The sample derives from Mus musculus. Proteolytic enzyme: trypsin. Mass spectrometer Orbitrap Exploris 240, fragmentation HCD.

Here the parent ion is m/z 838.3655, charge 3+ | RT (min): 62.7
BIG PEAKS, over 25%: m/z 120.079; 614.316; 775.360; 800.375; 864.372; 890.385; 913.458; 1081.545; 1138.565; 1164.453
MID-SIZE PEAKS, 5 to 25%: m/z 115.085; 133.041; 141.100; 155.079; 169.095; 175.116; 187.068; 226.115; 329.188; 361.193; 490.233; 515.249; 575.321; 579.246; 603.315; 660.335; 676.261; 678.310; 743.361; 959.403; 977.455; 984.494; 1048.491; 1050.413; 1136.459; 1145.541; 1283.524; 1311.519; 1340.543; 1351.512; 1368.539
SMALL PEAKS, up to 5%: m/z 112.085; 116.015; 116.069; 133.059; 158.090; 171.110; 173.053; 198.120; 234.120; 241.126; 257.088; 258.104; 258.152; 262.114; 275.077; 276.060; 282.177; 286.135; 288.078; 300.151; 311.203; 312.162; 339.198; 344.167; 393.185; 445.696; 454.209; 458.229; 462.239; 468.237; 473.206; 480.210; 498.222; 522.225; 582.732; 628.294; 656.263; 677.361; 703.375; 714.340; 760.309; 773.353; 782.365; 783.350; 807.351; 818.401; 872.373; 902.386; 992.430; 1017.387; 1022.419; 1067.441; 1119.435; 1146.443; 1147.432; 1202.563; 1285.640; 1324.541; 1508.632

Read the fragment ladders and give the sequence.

At charge 3+, a precursor m/z of 838.3655 gives a neutral mass of 2512.075 Da.

From a start of water plus a proton (19.018), the y ions read from the C-terminal end:
y1 175.116: +156.098 = R
y3 393.185: +218.069 = possibly A + M(+15.99), or M + S (order not shown)
y4 522.225: +129.040 = E
y5 579.246: +57.021 = G
y6 678.310: +99.064 = V
y7 807.351: +129.041 = E
y8 864.372: +57.021 = G
y9 977.455: +113.083 = L/I
y10 1048.491: +71.036 = A
y11 1145.541: +97.050 = P
y12 1202.563: +57.022 = G
Intact peptide (MH+) less the final y ion: 1310.52 = a gap, left open

Beginning at a proton (1.007), read the b ions from the N-terminus:
b ion 361.193: +360.186 = a gap, left open
b ion 490.233: +129.040 = E
b ion 603.315: +113.082 = L/I
b ion 660.335: +57.020 = G
b ion 775.360: +115.025 = D
b ion 890.385: +115.025 = D
b ion 1050.413: +160.028 = C(+57.02)
b ion 1164.453: +114.040 = N
b ion 1311.519: +147.066 = F
b ion 1368.539: +57.020 = G

Combined: <gap 360.186>ELGDDC[+57.0215]NFGPALGEVGE<gap 218.069>R. These steps give only the mass of each gap. L stands for leucine or isoleucine, which have the same mass.

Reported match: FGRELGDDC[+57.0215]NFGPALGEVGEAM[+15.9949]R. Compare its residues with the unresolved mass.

360.186 = FGR (calculated 360.191)
218.069 = AM[+15.9949] (calculated 218.073)
Total: 2512.111 Da calculated, 2512.075 Da from the precursor.

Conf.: 0.99
Peak labels: 112.085: imm R-NH3 | 120.079: imm F | 133.041: imm C(cam) | 158.090: y1-NH3+ | 175.116: y1+ | 226.115: internal-GPA | 258.104: internal-GEA | 258.152: y2-CH4SO+ | 282.177: internal-PAL | 286.135: internal-LGD | 288.078: internal-GDD | 300.151: internal-ELG | 329.188: y3-CH4SO+ | 339.198: internal-GPAL | 344.167: b3-NH3+ | 361.193: b3+ | 393.185: y3+ | 445.696: b8++ | 458.229: y4-CH4SO+ | 462.239: a4+ | 468.237: internal-PALGE | 473.206: b4-NH3+ | 490.233: b4+ | 515.249: y5-CH4SO+ | 522.225: y4+ | 575.321: a5+ | 579.246: y5+ | 582.732: b10++ | 603.315: b5+ | 614.316: y6-CH4SO+ | 656.263: b11++ | 660.335: b6+ | 676.261: b12-NH3++ | 678.310: y6+ | 760.309: b14-NH3++ | 775.360: b7+ | 800.375: y8-CH4SO+ | 807.351: y7+ | 864.372: y8+ | 872.373: b8-H2O+ | 890.385: b8+ | 913.458: y9-CH4SO+ | 959.403: b18-NH3++ | 977.455: y9+ | 984.494: y10-CH4SO+ | 1022.419: a9+ | 1048.491: y10+ | 1050.413: b9+ | 1081.545: y11-CH4SO+ | 1136.459: a10+ | 1138.565: y12-CH4SO+ | 1145.541: y11+ | 1146.443: b10-H2O+ | 1147.432: b10-NH3+ | 1164.453: b10+ | 1202.563: y12+ | 1283.524: a11+ | 1285.640: y13-CH4SO+ | 1311.519: b11+ | 1340.543: a12+ | 1351.512: b12-NH3+ | 1368.539: b12+